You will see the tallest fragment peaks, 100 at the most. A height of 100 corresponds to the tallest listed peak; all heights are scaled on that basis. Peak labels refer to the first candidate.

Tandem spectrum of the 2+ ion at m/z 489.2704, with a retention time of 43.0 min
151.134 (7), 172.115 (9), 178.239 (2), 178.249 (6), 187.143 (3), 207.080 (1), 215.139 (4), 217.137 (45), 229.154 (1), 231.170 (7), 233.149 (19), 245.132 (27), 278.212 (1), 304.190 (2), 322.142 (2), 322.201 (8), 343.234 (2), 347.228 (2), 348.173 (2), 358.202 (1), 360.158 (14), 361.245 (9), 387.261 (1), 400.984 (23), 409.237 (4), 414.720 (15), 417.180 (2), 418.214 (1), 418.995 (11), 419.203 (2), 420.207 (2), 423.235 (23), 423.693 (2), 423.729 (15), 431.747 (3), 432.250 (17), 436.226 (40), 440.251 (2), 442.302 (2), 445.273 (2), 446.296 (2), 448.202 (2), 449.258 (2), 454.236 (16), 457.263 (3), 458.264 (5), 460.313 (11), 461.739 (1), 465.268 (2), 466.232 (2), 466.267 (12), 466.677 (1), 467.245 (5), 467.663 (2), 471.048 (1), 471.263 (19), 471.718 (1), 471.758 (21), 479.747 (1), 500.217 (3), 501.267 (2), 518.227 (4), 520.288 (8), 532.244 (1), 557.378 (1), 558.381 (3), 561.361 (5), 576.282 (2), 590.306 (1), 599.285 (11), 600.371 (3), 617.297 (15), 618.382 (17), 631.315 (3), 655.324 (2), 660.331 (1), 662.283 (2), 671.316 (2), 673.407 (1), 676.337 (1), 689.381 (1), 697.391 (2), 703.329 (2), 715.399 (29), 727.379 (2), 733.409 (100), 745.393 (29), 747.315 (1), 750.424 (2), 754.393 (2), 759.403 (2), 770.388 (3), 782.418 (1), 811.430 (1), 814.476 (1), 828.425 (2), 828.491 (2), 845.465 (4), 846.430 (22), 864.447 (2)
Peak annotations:
- y(2)+, 233.15
- y(3)+, 361.25
- y(4)+, 460.31
- y(5)+, 561.36
- y(6)+, 618.38
- y(7)+, 733.41
- b(2)+, 245.13
- b(3)+, 360.16
- b(4)+, 417.18
- b(5)+, 518.23
- b(6)+, 617.30
- b(7)+, 745.39
- y(2)-H2O+, 215.14
- y(3)-H2O+, 343.23
- y(4)-H2O+, 442.30
- y(6)-H2O+, 600.37
- y(7)-H2O+, 715.40
- y(7)-H2O++, 358.20
- y(8)-H2O+, 828.49
- b(5)-H2O+, 500.22
- b(6)-H2O+, 599.29
- b(7)-H2O+, 727.38
- b(8)-H2O+, 828.43
- b(8)-H2O++, 414.72
- a(2)+, 217.14
Top candidate: MLDGTVKTI, 99%
Modifications: none
Mass error: -0.1 ppm
Matched intensity: 49%
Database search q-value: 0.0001
Source protein: Talin-1 (TLN1, Q9Y490)
Residues: 92-100
Protein's organism: Homo sapiens
Stretches of unproven order: M1-L2, T8-I9

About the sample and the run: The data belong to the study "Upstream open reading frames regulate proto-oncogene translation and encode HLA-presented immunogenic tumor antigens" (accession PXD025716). Organism: Homo sapiens. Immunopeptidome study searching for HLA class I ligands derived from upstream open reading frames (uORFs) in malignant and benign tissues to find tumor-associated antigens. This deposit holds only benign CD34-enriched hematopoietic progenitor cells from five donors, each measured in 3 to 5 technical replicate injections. Sample conditions: material: CD34-enriched hematopoietic progenitor cells from mobilized blood; clinical group: benign (no hematological malignancy); extract: HLA class I peptides (W6/32 immunoaffinity); method: nano-LC-MS/MS, Orbitrap Fusion Lumos, CID, positive. The peptides under study were measured in the absence of a protease digestion step. Fragmentation: CID.